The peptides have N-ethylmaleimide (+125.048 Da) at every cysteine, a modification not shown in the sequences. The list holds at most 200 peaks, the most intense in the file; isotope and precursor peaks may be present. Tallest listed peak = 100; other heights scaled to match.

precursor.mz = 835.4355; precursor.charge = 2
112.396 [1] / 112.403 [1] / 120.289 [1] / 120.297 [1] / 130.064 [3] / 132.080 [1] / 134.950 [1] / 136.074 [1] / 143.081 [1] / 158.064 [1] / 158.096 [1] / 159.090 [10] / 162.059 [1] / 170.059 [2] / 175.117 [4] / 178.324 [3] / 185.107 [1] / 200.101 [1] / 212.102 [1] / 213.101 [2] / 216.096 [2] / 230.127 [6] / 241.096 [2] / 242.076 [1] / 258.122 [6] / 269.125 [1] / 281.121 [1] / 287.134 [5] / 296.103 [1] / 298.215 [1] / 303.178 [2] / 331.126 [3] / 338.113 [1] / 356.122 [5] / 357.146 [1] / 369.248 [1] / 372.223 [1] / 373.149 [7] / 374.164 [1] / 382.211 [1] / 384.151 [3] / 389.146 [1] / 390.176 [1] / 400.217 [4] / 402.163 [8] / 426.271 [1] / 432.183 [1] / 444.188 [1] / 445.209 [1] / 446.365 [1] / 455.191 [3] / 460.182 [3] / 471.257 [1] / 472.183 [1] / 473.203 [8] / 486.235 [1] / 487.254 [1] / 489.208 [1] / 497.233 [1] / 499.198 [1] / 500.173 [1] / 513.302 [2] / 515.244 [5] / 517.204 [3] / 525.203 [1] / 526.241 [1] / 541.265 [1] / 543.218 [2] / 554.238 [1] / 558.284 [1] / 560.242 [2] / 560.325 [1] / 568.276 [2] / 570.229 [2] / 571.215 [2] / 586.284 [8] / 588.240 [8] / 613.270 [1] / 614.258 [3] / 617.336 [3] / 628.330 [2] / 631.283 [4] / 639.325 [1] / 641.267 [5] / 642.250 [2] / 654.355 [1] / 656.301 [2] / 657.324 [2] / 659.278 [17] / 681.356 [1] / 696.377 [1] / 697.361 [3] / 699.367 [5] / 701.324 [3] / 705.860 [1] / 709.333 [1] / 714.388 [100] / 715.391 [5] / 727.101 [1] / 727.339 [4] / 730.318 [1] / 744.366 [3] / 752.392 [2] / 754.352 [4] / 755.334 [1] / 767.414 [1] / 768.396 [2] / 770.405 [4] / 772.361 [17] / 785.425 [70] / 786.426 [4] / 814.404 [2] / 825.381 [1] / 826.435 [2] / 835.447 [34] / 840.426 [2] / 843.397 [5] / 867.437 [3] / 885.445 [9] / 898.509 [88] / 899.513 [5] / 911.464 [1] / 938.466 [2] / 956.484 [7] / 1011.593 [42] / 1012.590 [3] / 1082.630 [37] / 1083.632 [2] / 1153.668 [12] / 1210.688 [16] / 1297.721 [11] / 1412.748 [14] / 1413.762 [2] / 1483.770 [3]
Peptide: WADSGAAILAPGGSIQR
Posterior probability: 0.99
PTMs: none; Calculated monoisotopic mass: 1668.8584 Da; Backbone bonds with an ion: 12 of 16; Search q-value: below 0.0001; Protein: Nascent polypeptide-associated complex subunit alpha-like UBA domain-containing protein (AAT19DRAFT_15601, A0A2T0A7P1); Position in protein: 59-75; Species: Rhodotorula toruloides; Peptide ends: one end was not made by the enzyme; Residues the ladder does not order: W1-A2, G12-I15
Peak labels: internal-AA at 143.08, Imm-W at 159.09, y1 at 175.12, internal-GAA at 200.10, internal-PGG at 212.10, internal-SGA at 216.10, a2 at 230.13, b2 at 258.12, internal-SGAA at 287.13, y2 at 303.18, internal-ADSG at 331.13, internal-AAIL at 369.25, b3 at 373.15, b4 at 460.18, a5 at 489.21, b5-H2O at 499.20, b5 at 517.20, a6 at 560.24, b6-H2O at 570.23, b6 at 588.24, y6 at 617.34, a7 at 631.28, b7-H2O at 641.27, b7 at 659.28, y7-H2O at 696.38, y7-NH3 at 697.36, y7 at 714.39, y7 M+1 at 715.39, a8 at 744.37, b8-H2O at 754.35, y8-H2O at 767.41, y8-NH3 at 768.40, b8 at 772.36, y8 at 785.43, y8 M+1 at 786.43, parent-H2O++ at 826.44, b9-H2O at 867.44, b9 at 885.45, y9 at 898.51, y9 M+1 at 899.51, b10-H2O at 938.47, b10 at 956.48, y10 at 1011.59, y10 M+1 at 1012.59, y11 at 1082.63, y11 M+1 at 1083.63, y12 at 1153.67, y13 at 1210.69, y14 at 1297.72, y15 at 1412.75, y15 M+1 at 1413.76

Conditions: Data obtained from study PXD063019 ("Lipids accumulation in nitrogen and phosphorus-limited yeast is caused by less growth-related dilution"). The study's record names Yarrowia lipolytica and Rhodotorula toruloides. Sample details: strain: IFO0880; material: cells; method: label-free data-dependent acquisition, Orbitrap Fusion Lumos. The sample was digested using trypsin. The experiment used HCD for fragmentation.